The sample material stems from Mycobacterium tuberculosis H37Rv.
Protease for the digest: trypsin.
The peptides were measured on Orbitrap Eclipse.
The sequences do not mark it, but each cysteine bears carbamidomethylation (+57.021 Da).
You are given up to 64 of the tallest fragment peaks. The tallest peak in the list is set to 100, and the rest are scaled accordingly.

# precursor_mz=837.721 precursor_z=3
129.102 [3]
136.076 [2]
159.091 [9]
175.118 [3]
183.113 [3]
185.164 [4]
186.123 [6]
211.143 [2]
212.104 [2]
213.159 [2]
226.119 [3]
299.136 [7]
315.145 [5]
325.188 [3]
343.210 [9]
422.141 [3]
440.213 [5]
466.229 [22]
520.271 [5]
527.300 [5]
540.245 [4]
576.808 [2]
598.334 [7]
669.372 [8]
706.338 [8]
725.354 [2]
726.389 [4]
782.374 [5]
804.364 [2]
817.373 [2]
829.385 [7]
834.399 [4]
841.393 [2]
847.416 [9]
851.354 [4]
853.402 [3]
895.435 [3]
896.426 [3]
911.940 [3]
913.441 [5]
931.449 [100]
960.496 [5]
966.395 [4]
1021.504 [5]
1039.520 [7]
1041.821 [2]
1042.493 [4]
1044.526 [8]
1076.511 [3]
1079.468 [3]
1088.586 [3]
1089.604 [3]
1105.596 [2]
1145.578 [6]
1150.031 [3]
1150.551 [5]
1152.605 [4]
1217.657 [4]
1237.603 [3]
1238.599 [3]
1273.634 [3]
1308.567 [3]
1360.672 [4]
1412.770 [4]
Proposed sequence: NVM[+15.9949]SELSGEKIDIIDYDDDPAR (low)
Precursor neutral mass: 2510.141 Da
Assignments: 175.12 [y1] | 343.21 [y3] | 851.35 [y7] | 966.40 [y8] | 1079.47 [y9] | 540.25 [y9^2+] | 186.12 [a2] | 136.08 [imm(Y)]
Likely interfering peptide: VLWQAAGPDTISGATIPQGEQSTGK (3+, m/z 838.09): 213.16 [b2] | 520.27 [y5] | 527.30 [b4] | 598.33 [b5] | 669.37 [b6] | 706.34 [y7] | 834.40 [y8] | 931.45 [y9] | 1039.52 [b10] | 1145.58 [y11] | 1152.61 [b11] | 1360.67 [y14]